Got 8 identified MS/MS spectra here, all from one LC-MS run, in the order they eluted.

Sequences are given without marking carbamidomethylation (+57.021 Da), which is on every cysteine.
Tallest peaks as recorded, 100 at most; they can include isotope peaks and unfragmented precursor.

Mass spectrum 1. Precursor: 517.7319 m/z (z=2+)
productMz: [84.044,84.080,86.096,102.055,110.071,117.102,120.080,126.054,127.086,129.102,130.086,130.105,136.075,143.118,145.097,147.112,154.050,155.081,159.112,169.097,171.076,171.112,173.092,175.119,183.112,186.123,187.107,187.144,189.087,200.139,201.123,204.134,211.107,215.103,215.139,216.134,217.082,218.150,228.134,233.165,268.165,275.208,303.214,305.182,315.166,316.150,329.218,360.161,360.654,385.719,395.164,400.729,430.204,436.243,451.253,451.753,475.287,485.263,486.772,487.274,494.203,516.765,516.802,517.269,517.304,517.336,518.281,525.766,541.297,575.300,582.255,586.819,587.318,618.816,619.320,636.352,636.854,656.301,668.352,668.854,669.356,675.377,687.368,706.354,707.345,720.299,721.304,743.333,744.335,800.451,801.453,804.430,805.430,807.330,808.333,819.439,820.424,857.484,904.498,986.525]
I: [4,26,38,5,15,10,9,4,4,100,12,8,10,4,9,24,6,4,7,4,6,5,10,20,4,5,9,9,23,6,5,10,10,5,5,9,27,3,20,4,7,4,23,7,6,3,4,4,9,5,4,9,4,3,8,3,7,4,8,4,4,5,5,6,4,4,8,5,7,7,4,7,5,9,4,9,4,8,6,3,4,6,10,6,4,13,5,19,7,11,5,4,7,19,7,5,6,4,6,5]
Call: VQSPEGM[Oxidation]DR
Confidence in the match: 90%
Annotated peaks: 175.119 y1, 228.134 b2, 743.333 y7-CH4SO, 807.330 y7, 720.299 y6, 211.107 b2-NH3, 360.654 y6 2+, 656.301 y6-CH4SO, 744.335 y7-CH4SO iso1, 808.333 y7 iso1, 315.166 b3, 200.139 a2, 102.055 imm E, 721.304 y6 iso1, 395.164 y7-H2O 2+, 84.044 imm E-H2O, 494.203 y4, 430.204 y4-CH4SO
Probably co-isolated: SKICQITGK, 2+, precursor 517.79. Ions: 147.112 y1, 204.134 y2, 216.134 b2, 305.182 y3, 329.218 b3, 706.354 y6, 819.439 y7

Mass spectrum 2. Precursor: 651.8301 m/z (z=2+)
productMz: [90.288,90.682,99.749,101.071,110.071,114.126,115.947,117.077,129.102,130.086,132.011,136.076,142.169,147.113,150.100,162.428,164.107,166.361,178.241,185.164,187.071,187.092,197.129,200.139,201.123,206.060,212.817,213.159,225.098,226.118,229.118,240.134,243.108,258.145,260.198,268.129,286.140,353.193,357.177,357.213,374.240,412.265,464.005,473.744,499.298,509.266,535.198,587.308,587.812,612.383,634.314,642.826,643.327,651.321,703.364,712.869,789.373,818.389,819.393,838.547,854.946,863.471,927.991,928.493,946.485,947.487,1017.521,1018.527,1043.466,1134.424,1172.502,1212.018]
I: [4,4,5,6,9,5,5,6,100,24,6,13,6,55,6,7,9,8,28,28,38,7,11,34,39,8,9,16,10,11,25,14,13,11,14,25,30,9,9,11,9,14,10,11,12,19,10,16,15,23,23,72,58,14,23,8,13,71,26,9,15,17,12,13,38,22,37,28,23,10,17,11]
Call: EGVAKDEAENLK
Confidence in the match: 99%
Annotated peaks: 129.102 y1-H2O, 642.826 parent-H2O 2+, 818.389 y7, 643.327 parent-H2O 2+ iso1, 147.113 y1, 946.485 y8, 187.071 b2, 1017.521 y9, 200.139 internal-AK, 286.140 b3, 1018.527 y9 iso1, 819.393 y7 iso1, 268.129 b3-H2O, 130.086 y1-NH3, 703.364 y6, 1043.466 b10, 947.487 y8 iso1, 509.266 y9 2+, 587.308 y11 2+, 587.812 y11 2+ iso1, 260.198 y2, 473.744 y8 2+, 258.145 a3, 357.213 y3-NH3, 357.177 b4, 374.240 y3

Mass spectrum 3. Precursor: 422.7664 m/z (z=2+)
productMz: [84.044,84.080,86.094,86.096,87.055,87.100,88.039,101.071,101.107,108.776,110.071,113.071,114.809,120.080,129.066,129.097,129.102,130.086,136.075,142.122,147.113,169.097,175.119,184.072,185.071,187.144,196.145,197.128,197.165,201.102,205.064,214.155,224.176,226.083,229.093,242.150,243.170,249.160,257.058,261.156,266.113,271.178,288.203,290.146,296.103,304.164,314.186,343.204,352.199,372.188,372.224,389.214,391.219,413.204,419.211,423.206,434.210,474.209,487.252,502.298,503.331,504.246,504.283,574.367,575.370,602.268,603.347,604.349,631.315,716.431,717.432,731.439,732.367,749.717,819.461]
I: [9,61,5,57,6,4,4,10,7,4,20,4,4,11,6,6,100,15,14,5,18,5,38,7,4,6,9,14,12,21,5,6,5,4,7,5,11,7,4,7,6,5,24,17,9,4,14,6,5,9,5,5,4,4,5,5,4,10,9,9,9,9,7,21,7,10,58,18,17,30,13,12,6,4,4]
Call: KIVSEIR
Confidence in the match: 98%
Annotated peaks: 84.080 imm K-NH3, 603.347 y5, 86.096 imm L/I, 175.119 y1, 716.431 y6, 288.203 y2, 604.349 y5 iso1, 717.432 y6 iso1, 84.044 imm E-H2O, 487.252 y4-NH3, 504.283 y4, 101.107 a1, 271.178 y2-NH3, 224.176 b2-H2O, 87.100 imm L/I iso1

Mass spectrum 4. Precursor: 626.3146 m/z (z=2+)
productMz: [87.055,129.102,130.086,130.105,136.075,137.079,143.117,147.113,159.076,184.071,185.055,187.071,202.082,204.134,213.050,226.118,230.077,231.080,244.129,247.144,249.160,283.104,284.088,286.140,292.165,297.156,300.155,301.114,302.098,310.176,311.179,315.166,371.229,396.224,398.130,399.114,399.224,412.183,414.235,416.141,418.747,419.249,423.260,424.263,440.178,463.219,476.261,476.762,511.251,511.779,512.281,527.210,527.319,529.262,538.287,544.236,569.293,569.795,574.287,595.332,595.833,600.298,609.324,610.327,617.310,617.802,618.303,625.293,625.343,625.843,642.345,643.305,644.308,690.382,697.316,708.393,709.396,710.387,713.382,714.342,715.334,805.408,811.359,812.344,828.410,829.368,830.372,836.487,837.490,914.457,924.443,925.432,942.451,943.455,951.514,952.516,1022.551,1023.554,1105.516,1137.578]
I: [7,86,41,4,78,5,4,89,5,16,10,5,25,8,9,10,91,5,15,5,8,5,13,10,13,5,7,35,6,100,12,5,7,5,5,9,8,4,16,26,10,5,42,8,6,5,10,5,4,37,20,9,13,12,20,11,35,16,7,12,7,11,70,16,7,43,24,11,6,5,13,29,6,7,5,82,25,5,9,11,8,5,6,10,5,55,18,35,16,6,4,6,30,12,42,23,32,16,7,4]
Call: NDADKVADIYK
Confidence in the match: 99%
Annotated peaks: 310.176 y2, 230.077 b2, 147.113 y1, 129.102 y1-H2O, 708.393 y6, 136.075 imm Y, 609.324 y5, 829.368 b8, 617.802 parent-NH3 2+, 951.514 y8, 423.260 y3, 130.086 y1-NH3, 511.779 y9 2+, 301.114 b3, 836.487 y7, 569.293 y10 2+, 1022.551 y9, 942.451 b9, 643.305 b6, 416.141 b4, 709.396 y6 iso1, 202.082 a2, 618.303 parent-NH3 2+ iso1, 952.516 y8 iso1, 512.281 y9 2+ iso1, 538.287 y4, 830.372 b8 iso1, 569.795 y10 2+ iso1, 610.327 y5 iso1, 1023.554 y9 iso1, 414.235 internal-ADKV, 837.490 y7 iso1, 244.129 internal-DK, 292.165 y2-H2O, 284.088 b3-NH3, 943.455 b9 iso1, 311.179 y2 iso1, 714.342 b7, 544.236 b5, 476.261 y8 2+, 418.747 y7 2+, 812.344 b8-NH3, 286.140 internal-VAD, 527.210 b5-NH3, 213.050 b2-NH3, 399.114 b4-NH3, 424.263 y3 iso1, 399.224 internal-VADI, 300.155 internal-ADI, 690.382 y6-H2O, 617.310 parent-H2O 2+, 1105.516 b10, 87.055 a1, 644.308 b6 iso1, 914.457 a9, 811.359 b8-H2O, 302.098 internal-DAD, 925.432 b9-NH3, 231.080 b2 iso1, 187.071 internal-DA, 315.166 internal-ADK, 476.762 y8 2+ iso1, 283.104 b3-H2O, 463.219 b9-NH3 2+, 398.130 b4-H2O, 697.316 b7-NH3, 419.249 y7 2+ iso1, 137.079 imm Y iso1, 159.076 internal-DA-CO, 1137.578 y10, 924.443 b9-H2O, 130.105 y1-H2O iso1

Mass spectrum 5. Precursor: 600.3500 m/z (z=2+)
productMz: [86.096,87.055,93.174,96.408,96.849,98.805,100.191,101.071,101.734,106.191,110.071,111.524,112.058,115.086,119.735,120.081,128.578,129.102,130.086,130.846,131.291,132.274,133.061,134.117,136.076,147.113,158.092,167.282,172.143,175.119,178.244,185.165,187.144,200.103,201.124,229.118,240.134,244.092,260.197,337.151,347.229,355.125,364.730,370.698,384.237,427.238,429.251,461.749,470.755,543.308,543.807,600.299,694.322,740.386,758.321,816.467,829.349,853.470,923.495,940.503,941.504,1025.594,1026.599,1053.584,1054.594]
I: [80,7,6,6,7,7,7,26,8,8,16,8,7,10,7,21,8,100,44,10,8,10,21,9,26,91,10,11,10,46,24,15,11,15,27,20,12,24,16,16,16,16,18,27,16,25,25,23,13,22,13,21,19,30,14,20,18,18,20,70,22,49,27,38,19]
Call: LNRPMQLSIK
Confidence in the match: 99%
Annotated peaks: 129.102 y1-H2O, 147.113 y1, 86.096 imm L/I, 940.503 b8, 1025.594 a9, 130.086 y1-NH3, 1053.584 b9, 740.386 b6, 370.698 b6 2+, 201.124 internal-LS, 1026.599 a9 iso1, 101.071 imm Q, 427.238 b7 2+, 461.749 b8-H2O 2+, 941.504 b8 iso1, 816.467 y7, 1054.594 b9 iso1, 853.470 b7, 384.237 b3, 260.197 y2, 347.229 y3, 470.755 b8 2+, 87.055 imm N

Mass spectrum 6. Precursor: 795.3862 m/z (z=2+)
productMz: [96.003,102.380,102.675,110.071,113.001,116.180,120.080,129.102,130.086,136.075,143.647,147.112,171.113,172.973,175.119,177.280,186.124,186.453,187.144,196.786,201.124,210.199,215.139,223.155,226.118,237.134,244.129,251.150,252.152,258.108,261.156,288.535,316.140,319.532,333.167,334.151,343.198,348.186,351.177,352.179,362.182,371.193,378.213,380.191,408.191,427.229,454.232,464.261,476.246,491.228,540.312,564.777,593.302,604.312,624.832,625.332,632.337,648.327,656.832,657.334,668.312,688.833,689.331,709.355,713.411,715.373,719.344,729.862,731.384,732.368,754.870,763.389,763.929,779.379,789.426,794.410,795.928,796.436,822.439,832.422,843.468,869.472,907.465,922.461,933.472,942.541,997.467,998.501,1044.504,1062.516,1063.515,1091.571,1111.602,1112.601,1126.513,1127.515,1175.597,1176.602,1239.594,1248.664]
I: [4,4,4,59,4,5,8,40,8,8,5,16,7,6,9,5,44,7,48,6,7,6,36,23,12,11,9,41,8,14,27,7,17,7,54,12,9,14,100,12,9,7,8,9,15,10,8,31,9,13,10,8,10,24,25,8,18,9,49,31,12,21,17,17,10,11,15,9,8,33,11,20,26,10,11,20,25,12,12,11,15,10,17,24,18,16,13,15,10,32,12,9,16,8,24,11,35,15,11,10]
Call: NVHLETLDLM[Oxidation]M[Oxidation]NK
Confidence in the match: 99%
Annotated peaks: 351.177 b3, 110.071 imm H, 333.167 b3-H2O, 656.832 y11-CH4SO 2+, 186.124 a2, 129.102 y1-H2O, 1175.597 y10-CH4SO, 1062.516 y9-CH4SO, 464.261 b4, 657.334 y11-CH4SO 2+ iso1, 261.156 y2, 1126.513 y9, 922.461 b8, 604.312 y5-CH4SO, 688.833 y11 2+, 763.389 parent-CH4SO 2+, 933.472 y8-CH4SO, 689.331 y11 2+ iso1, 147.112 y1, 1176.602 y10-CH4SO iso1, 408.191 y3, 491.228 y4-CH4SO, 997.467 y8, 668.312 y5, 352.179 b3 iso1, 334.151 b3-NH3, 1063.515 y9-CH4SO iso1, 1127.515 y9 iso1, 789.426 b7-H2O, 832.422 y7-CH4SO, 1239.594 y10, 593.302 b5, 380.191 internal-HLE, 244.129 y2-NH3, 362.182 internal-HLE-H2O, 130.086 y1-NH3

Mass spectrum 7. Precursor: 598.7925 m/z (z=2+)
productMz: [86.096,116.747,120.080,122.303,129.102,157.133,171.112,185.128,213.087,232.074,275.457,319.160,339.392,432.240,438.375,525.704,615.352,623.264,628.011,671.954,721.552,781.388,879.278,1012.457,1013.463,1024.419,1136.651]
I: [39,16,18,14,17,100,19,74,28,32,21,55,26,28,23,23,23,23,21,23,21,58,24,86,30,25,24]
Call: AIACYWIDGK
Confidence in the match: 90%
Annotated peaks: 157.133 a2, 1012.457 y8, 185.128 b2, 781.388 y6, 319.160 y3, 86.096 imm L/I, 232.074 internal-AC, 1013.463 y8 iso1, 432.240 y4, 623.264 internal-CYWI, 129.102 y1-H2O

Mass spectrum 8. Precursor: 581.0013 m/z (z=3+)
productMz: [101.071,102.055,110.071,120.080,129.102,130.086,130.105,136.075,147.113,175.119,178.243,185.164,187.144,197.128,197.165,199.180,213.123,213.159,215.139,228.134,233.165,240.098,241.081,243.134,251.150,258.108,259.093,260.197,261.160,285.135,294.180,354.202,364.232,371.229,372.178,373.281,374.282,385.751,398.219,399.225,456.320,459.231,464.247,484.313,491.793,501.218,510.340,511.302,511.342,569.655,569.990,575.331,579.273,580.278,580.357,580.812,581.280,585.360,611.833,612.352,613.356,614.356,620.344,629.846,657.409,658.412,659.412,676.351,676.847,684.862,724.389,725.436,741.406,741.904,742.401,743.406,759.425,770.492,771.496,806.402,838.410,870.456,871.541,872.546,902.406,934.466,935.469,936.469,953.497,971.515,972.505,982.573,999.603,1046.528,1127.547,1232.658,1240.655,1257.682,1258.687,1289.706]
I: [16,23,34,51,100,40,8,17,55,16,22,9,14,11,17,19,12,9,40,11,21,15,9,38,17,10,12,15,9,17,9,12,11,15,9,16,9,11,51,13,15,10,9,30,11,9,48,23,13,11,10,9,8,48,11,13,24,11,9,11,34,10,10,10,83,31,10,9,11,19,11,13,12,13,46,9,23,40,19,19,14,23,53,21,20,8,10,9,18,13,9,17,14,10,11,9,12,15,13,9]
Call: KIEIEEQTLFHLIK
Confidence in the match: 99%
Annotated peaks: 129.102 y1-H2O, 657.409 y5, 147.113 y1, 871.541 y7, 398.219 internal-LFH, 120.080 imm F, 510.340 y4, 742.401 b6, 215.139 internal-TL, 130.086 y1-NH3, 770.492 y6, 243.134 internal-IE, 110.071 imm H, 613.356 b5, 658.412 y5 iso1, 484.313 b4, 511.302 internal-LFHL, 102.055 imm E, 870.456 b7, 872.546 y7 iso1, 233.165 internal-LF-CO, 684.862 b11 2+, 771.496 y6 iso1, 953.497 b8-H2O, 982.573 y8-NH3, 285.135 internal-FH, 251.150 internal-HL, 373.281 y3, 101.071 imm Q, 1257.682 y10, 240.098 internal-EQ-H2O, 456.320 a4, 371.229 b3, 260.197 y2, 187.144 y3 2+, 999.603 y8, 1258.687 y10 iso1, 399.225 internal-LFH iso1, 511.342 y4 iso1, 741.904 y12-NH3 2+, 354.202 b3-NH3, 741.406 b12 2+, 1240.655 y10-NH3, 259.093 internal-EE, 676.847 b11-NH3 2+ iso1, 491.793 y8-NH3 2+, 724.389 b6-H2O, 364.232 internal-HLI, 197.128 internal-TL-H2O, 385.751 y6 2+, 585.360 a5, 258.108 internal-EQ, 620.344 y10-H2O 2+, 659.412 y5 iso2, 614.356 b5 iso1, 372.178 internal-EIE, 241.081 internal-EE-H2O, 261.160 internal-LF, 676.351 b11-NH3 2+, 743.406 b6 iso1, 575.331 parent-NH3 3+, 374.282 y3 iso1, 501.218 internal-EIEE, 130.105 y1-H2O iso1

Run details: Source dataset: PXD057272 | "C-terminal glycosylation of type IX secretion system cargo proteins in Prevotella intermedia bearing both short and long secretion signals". The sample originates from Prevotella intermedia ATCC 25611 = DSM 20706. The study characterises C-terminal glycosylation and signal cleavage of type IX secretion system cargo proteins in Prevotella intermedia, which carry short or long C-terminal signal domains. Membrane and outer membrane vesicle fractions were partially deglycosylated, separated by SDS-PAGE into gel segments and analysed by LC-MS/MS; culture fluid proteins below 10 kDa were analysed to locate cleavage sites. Recorded for this sample: strain: ATCC 25611; medium: brain-heart infusion and tryptic soy broth with hemin, vitamin K and cysteine; time: 24 h growth. Digestion was done with trypsin. Instrument: Orbitrap Fusion Lumos.